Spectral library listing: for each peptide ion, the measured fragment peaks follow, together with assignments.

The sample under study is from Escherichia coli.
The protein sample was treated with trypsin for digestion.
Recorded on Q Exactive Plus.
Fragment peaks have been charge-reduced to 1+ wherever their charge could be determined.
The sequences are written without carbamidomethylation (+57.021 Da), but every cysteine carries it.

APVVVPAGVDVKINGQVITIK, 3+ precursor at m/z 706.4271
120.081(0.012)
129.103(0.043) "y1-H2O"
130.086(0.013) "y1-NH3"
141.102(0.058) "a2"
147.113(0.033) "y1"
157.134(0.012)
169.097(0.108) "b2"
169.134(0.038) "int(PV-CO)"
171.149(0.017) "int(VV-CO)"
197.129(0.057) "int(PV)"
199.145(0.024) "int(VV)"
260.198(0.029) "y2"
268.166(0.116) "b3"
274.103(0.018)
296.196(0.083) "int(PVV)"
300.155(0.019)
325.186(0.015) "int(VPAG)"
339.240(0.053) "a4"
361.245(0.033) "y3"
367.234(0.148) "b4"
395.267(0.046) "int(PVVV)"
438.308(0.048) "a5"
440.215(0.037) "int(PAGVD)"
445.279(0.027)
466.303(0.083) "b5"
516.315(0.037)
539.284(0.026) "int(PAGVDV)"
587.352(0.034)
667.382(0.014)
689.406(0.012)
690.260(0.012)
727.412(0.038)
745.422(0.213)
773.294(0.024)
777.964(0.012) "y15++"
780.461(0.013)
791.304(0.025)
817.488(0.018) "y16-H2O++"
817.982(0.023) "y16-NH3++"
826.477(0.017)
844.489(0.083)
872.525(0.039) "y8"
886.379(0.027)
897.519(0.013)
904.393(0.016)
915.527(0.040)
985.607(0.041) "y9"
1072.451(0.013)
1090.454(0.087)
1113.704(0.026) "y10"
1178.654(0.016)
1203.537(0.024)
1212.769(0.036) "y11"
1274.572(0.012)
1327.802(0.025) "y12"
1374.786(0.063)
1483.881(0.030) "y14"
1555.939(0.015)
1651.976(1.000) "y16"
1751.045(0.265) "y17"
1850.115(0.174) "y18"
1949.184(0.093) "y19"
2046.235(0.056) "y20"
2117.253(0.021)
Chance of being right: 99%

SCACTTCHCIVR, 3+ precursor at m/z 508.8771
102.055(0.023)
102.796(0.020)
105.066(0.441)
110.072(0.062) "H immonium"
129.102(0.147)
130.087(0.040)
131.082(0.047)
133.043(0.077) "C(cam) immonium"
147.113(0.042)
157.061(0.029)
158.578(0.064)
175.119(0.155) "y1"
178.052(0.026)
180.576(0.023)
204.049(0.023)
204.080(0.054) "int(CA-CO)"
213.033(0.071)
218.150(0.056)
220.075(0.058) "a2"
228.098(0.047)
232.075(0.064) "int(CA)"
248.070(0.191) "b2"
255.147(0.029)
300.390(0.025)
319.106(0.030) "b3"
396.708(0.098)
408.449(0.044)
452.259(0.063)
473.220(0.074) "y7++"
477.234(0.078)
499.788(0.026)
500.748(0.389)
502.892(0.076)
505.244(0.048)
547.302(0.170) "y4"
589.367(0.025)
592.273(0.052)
630.777(0.044)
633.789(0.026)
634.297(0.045)
675.254(0.028)
684.360(0.164) "y5"
695.358(0.185)
714.266(0.032)
719.300(0.046) "y11++"
732.275(0.380)
746.801(0.026)
792.407(0.048)
844.377(0.053)
945.432(0.145) "y7"
964.537(0.031)
1016.572(0.901)
1046.483(0.250) "y8"
1052.175(0.031)
1206.516(0.496) "y9"
1277.551(1.000) "y10"
1437.587(0.165) "y11"
1523.679(0.189)
Chance of being right: 99%

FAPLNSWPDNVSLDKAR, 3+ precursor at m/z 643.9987
120.081(0.314) "F immonium"
121.517(0.021)
129.102(0.055)
158.340(0.027)
158.362(0.042)
159.092(0.159) "W immonium"
173.128(0.199) "int(SL-CO)"
175.119(0.125) "y1"
178.053(0.052)
183.150(0.273) "int(PL-CO)"
191.118(0.201) "a2"
194.441(0.022)
201.123(0.184) "int(SL)"
209.998(0.019)
210.027(0.027)
211.144(0.095) "int(PL)"
216.725(0.023)
219.113(0.107) "b2"
228.133(0.028) "int(LN)"
246.155(0.045) "y2"
288.120(0.027)
298.142(0.056) "int(SLD-H2O)"
316.116(0.045)
316.151(0.076) "int(SLD)"
325.185(0.086) "int(PLN)"
356.549(0.028)
359.239(0.041)
387.189(0.045)
388.157(0.034)
412.212(0.025)
417.162(0.034)
458.311(0.035)
516.229(0.058)
551.289(0.025)
565.622(0.080)
587.353(0.070)
589.803(0.025)
626.327(0.046)
633.476(0.029)
650.836(0.104) "y11++"
658.387(0.428)
689.393(0.271) "y6"
694.351(0.031) "y12++"
771.470(0.395)
807.909(0.032) "y14++"
818.944(0.026)
856.434(0.150) "y15++"
857.422(0.032)
900.513(0.200)
903.495(0.032)
972.554(0.056)
1086.583(0.269)
1087.567(0.172)
1114.584(1.000) "y10"
1501.732(0.388) "y13"
1546.704(0.029)
1711.877(0.842) "y15"
Chance of being right: 99%

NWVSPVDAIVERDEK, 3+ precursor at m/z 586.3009
120.081(0.034)
129.102(0.080) "y1-H2O"
130.065(0.146)
136.076(0.036)
142.061(0.076)
147.113(0.027) "y1"
152.057(0.063)
157.098(0.050)
158.527(0.061)
159.092(0.171) "W immonium"
169.077(0.022)
173.092(0.030)
173.129(0.025)
175.119(0.055)
187.144(0.037)
189.087(0.040)
199.086(0.033)
206.122(0.037)
210.025(0.028)
215.140(0.041)
217.084(0.023)
217.301(0.040)
228.135(0.037)
240.134(0.028)
256.110(0.048)
258.143(0.038) "y2-H2O"
273.134(0.559) "a2"
273.665(0.022)
276.157(0.122) "y2"
301.130(0.282) "b2"
312.153(0.027) "int(PVD)"
400.199(0.049) "b3"
407.286(0.028)
411.017(0.027)
426.182(0.127)
436.227(0.034) "y7-NH3++"
470.217(0.044)
474.304(0.072)
497.216(0.047)
537.776(0.035) "y9++"
542.238(0.091)
545.344(0.172)
555.243(0.027)
564.244(0.047)
575.287(0.048)
628.372(0.029)
634.091(0.051)
755.471(0.030)
775.394(0.169) "y6"
888.484(0.051) "y7"
959.526(0.028) "y8"
1065.447(0.109)
1072.578(0.029)
1075.532(0.034)
1270.665(1.000) "y11"
1357.703(0.720) "y12"
1456.771(0.477) "y13"
1759.030(0.360)
Chance of being right: 99%